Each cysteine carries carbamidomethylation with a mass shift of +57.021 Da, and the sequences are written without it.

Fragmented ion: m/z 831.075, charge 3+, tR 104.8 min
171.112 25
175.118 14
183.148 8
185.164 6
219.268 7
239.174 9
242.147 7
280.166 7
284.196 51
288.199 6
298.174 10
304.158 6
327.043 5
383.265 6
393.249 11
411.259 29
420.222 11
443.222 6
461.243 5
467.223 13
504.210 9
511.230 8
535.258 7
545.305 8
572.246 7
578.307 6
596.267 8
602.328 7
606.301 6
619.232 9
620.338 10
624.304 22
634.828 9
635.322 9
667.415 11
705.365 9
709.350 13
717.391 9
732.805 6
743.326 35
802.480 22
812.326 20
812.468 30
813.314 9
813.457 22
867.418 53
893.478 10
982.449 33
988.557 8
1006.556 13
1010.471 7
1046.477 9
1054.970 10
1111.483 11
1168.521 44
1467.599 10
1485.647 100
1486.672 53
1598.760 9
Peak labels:
175.118  y1 +R
304.158  y2 +E
467.223  y3 +Y
596.267  y4 +E
709.350  y5 +L
867.418  y7 +GT
982.449  y8 +D
1111.483  y9 +E
1168.521  y10 +G
1485.647  y13 +PGY
743.326  y13^2+
1054.970  y20^2+
171.112  b2 +GI
284.196  b3 +L
383.265  b4 +V
893.478  b10
1006.556  b11 +L
1046.477  y20-NH3^2+
988.557  b11-H2O
504.210  PGYGE internal
619.232  PGYGED internal
Assignment: GILVASGGHTLPGYGEDGTLEYER
Confidence: 99%
Next best: none in contention
Cleavages seen: 14 of 23 | Protein: Zinc finger protein GLIS3 (Glis3, Q6XP49) | Position in protein: 217-240

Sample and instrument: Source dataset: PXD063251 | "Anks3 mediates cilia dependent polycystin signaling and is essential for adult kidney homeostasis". The biological material was derived from Mus musculus. The study asks how Anks3 mediates cilia-dependent polycystin signaling in the kidney. Anks3 was immunoprecipitated from primary kidney cell cultures of an inducible Pkd1 conditional mouse line, with (Pkd1 knockout) or without (wild type) in vitro doxycycline induction, three mice each. The Anks3 interactors and phosphorylation changes were compared by label-free proteomics. Sample details: strain: Pkd1 flox/flox; Pax8rtTA; TetOCre; material: primary kidney cell culture; extract: anti-Anks3 immunoprecipitate, 75 kDa gel band. Proteins were digested with trypsin. What were the spectra measured on? Q Exactive Plus.